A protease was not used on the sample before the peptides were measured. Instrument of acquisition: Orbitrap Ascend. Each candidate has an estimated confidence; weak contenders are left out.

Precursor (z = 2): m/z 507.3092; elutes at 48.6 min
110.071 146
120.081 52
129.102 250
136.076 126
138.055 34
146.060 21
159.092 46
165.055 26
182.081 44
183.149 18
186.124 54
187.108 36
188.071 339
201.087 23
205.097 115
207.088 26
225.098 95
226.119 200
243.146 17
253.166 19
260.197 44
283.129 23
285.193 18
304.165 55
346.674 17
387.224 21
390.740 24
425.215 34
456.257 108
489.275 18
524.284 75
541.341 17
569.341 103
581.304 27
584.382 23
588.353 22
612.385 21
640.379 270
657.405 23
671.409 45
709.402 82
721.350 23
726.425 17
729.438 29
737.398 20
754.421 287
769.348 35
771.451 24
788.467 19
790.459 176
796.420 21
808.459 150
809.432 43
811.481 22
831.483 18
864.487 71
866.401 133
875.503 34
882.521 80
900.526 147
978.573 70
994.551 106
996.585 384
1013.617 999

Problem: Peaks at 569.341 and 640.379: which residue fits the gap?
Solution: Between the peaks lies a gap of 71.038, matching alanine (A), for which the residue mass is 71.037.

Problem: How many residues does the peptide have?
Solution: It has 9 residues.

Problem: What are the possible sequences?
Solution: IRADLANKL
Certainty: 0.99

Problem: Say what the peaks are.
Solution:
| m/z | ion |
|---|---|
| 253.166 | b2-17 |
| 260.197 | y2 |
| 456.257 | b4 |
| 569.341 | b5 |
| 612.385 | a6 |
| 640.379 | b6 |
| 726.425 | a7 |
| 737.398 | b7-17 |
| 754.421 | b7 |
| 882.521 | b8 |
| 900.526 | y8 |
| 1013.617 | prec |
Another precursor seems to contribute: HSTVVGKVW, 2+, precursor 506.78. Ions: y1 205.097, b2 225.098, y2 304.165, b4 425.215, b5 524.284, b6 581.304, y5 588.353, b7 709.402, y7 788.467, y8 875.503